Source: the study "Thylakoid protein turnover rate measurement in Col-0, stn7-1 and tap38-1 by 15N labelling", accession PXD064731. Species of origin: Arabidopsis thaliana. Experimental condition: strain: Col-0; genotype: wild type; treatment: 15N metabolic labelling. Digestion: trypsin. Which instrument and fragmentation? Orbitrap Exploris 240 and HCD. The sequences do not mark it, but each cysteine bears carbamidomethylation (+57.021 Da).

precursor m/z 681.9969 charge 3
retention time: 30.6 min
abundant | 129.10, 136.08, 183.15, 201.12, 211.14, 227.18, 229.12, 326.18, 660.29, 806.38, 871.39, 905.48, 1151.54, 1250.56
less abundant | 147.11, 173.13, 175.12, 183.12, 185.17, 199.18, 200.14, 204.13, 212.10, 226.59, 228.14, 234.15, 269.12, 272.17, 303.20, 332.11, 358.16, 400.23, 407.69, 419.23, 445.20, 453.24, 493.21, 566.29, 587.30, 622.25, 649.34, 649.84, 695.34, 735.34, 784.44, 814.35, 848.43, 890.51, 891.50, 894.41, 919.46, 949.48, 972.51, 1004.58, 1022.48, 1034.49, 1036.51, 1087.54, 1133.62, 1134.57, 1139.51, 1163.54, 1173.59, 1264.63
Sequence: RSGGGMGGPGGPGNPLQ[Deamidated]FGQSK
Confidence in the match: strong, 90%
Other candidates: n/a
Modified residues: deamidation on Q17
Chemical formula: C85H134N28O29S
Calculated monoisotopic mass: 2042.9592 Da
Cleavages seen: 9 of 21
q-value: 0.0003
Precursor neutral mass: 2042.969 Da
Assignments: y8 905.48 | b11 871.39 | b8 660.29 | y1-H2O 129.10 | int. PGN 269.12 | y1 147.11 | y8++ 453.24 | y6 695.34 | int. GGP 212.10 | b14 1139.51 | b10++ 407.69 | y11++ 587.30 | y2 234.15 | y5 566.29 | y11 1173.59 | y4 419.23